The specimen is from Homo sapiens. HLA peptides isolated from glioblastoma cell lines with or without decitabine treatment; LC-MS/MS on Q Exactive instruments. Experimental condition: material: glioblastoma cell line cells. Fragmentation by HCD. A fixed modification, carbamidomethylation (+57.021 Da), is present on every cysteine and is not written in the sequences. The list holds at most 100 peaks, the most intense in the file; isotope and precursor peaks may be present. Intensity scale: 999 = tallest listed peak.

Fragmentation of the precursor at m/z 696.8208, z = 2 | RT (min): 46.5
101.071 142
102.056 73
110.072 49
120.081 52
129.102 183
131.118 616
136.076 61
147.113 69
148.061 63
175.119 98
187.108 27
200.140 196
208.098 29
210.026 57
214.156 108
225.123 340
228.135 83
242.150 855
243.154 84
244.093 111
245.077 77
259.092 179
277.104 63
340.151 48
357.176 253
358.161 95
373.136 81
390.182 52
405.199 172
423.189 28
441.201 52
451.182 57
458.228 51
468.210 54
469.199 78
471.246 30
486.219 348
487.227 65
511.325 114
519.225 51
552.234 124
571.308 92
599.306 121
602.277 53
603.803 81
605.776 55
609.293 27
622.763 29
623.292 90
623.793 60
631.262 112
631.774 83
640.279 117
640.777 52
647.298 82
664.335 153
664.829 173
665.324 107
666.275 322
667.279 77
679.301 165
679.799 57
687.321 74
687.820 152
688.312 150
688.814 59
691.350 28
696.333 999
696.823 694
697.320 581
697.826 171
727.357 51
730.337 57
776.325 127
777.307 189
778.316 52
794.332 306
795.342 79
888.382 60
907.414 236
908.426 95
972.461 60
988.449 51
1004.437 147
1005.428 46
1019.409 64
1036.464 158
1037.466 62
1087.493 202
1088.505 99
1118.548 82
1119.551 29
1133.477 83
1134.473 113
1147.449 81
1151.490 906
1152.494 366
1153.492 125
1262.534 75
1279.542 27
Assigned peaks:
  148.061 y(1)+ +E
  277.104 y(2)+ +E
  405.199 y(3)+ +K
  552.234 y(4)+ +M(ox)
  666.275 y(5)+ +N
  794.332 y(6)+ +Q
  907.414 y(7)+ +I
  1036.464 y(8)+ +E
  1151.490 y(9)+ +D
  1279.542 y(10)+ +Q
  640.279 y(10)++
  242.150 b(2)+ +LQ
  357.176 b(3)+ +D
  486.219 b(4)+ +E
  599.306 b(5)+ +I
  727.357 b(6)+ +Q
  988.449 b(8)+ +NM(ox)
  623.292 b(10)++ +KE
  259.092 y(2)-H2O+
  602.277 y(5)-CH4SO+
  730.337 y(6)-CH4SO+
  776.325 y(6)-H2O+
  777.307 y(6)-NH3+
  972.461 y(8)-CH4SO+
  1087.493 y(9)-CH4SO+
  1133.477 y(9)-H2O+
  1134.473 y(9)-NH3+
  1262.534 y(10)-NH3+
  631.262 y(10)-H2O++
  631.774 y(10)-NH3++
  225.123 b(2)-NH3+
  340.151 b(3)-NH3+
  468.210 b(4)-H2O+
  469.199 b(4)-NH3+
  214.156 a(2)+
  458.228 a(4)+
  571.308 a(5)+
  687.820 precursor-H2O++
  688.312 precursor-NH3++
  696.823 precursor++
  244.093 QD internal
  245.077 DE internal
  358.161 DEI internal
  373.136 QDE internal
  390.182 NM(ox)K internal
  519.225 NM(ox)KE internal
  101.071 Imm-Q
  102.056 Imm-E
  243.154 b(2)+ isotope
  487.227 b(4)+ isotope
  623.793 b(10)++ isotope
  640.777 y(10)++ isotope
  667.279 y(5)+ isotope
  688.814 precursor-NH3++ isotope
  697.320 precursor++ isotope
  697.826 precursor++ 2nd isotope
  778.316 y(6)-NH3+ isotope
  795.342 y(6)+ isotope
  908.426 y(7)+ isotope
  1037.466 y(8)+ isotope
  1088.505 y(9)-CH4SO+ isotope
  1152.494 y(9)+ isotope
  1153.492 y(9)+ 2nd isotope
Best hit: LQDEIQNM(ox)KEE, firm
Formula: C56H93N15O24S
Matched intensity: 70%
From protein: Vimentin (VIM, P08670)
Taxon: Homo sapiens
Precursor neutral mass: 1391.627 Da
Residues the ladder does not order: none